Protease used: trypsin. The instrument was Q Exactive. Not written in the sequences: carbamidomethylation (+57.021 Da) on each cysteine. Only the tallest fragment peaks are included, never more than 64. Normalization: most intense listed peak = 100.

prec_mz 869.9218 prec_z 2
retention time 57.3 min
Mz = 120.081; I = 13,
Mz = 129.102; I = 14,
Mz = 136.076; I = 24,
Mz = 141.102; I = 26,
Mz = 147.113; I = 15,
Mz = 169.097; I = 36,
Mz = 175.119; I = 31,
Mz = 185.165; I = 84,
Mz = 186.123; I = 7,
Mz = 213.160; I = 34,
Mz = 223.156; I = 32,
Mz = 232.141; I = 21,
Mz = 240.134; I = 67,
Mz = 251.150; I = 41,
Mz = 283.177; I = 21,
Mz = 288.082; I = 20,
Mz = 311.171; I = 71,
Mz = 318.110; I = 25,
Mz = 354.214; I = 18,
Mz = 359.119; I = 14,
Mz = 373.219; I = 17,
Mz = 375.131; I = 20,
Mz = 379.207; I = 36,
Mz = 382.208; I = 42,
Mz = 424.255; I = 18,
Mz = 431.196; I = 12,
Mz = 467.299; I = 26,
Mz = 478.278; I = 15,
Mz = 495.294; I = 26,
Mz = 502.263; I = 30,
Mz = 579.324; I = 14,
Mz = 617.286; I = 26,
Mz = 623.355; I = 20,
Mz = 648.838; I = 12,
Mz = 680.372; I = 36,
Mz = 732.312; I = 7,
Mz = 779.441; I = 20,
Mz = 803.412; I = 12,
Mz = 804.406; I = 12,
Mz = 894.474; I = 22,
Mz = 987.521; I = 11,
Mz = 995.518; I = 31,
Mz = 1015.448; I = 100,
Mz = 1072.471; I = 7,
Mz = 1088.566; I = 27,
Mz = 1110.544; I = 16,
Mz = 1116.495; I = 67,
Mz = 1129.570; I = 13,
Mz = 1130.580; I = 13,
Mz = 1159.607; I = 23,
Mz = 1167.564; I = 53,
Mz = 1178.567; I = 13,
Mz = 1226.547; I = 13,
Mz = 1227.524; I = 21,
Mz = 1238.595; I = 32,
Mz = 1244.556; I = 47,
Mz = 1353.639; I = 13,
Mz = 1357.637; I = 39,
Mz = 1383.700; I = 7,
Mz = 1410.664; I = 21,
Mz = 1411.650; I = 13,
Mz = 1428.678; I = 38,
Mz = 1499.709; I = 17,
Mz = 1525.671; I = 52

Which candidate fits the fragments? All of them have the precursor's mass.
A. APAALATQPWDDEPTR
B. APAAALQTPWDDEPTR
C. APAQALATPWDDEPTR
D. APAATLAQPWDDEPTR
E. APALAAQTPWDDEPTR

B: APAAALQTPWDDEPTR. Matched fragment ions of the b and y series: 14 for A, 17 for B, 11 for C, 11 for D and 14 for E.

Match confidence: secure, 99%
Peak labels: 141.102 (a2) | 169.097 (b2) | 175.119 (y1) | 240.134 (b3) | 283.177 (a4) | 311.171 (b4) | 354.214 (a5) | 373.219 (y3) | 382.208 (b5) | 424.255 (int. PAAAL) | 467.299 (a6) | 495.294 (b6) | 502.263 (y4) | 617.286 (y5) | 623.355 (b7) | 732.312 (y6) | 1015.448 (y8) | 1116.495 (y9) | 1226.547 (y10-H2O) | 1227.524 (y10-NH3) | 1244.556 (y10) | 1357.637 (y11) | 1410.664 (y12-H2O) | 1411.650 (y12-NH3) | 1428.678 (y12) | 1499.709 (y13)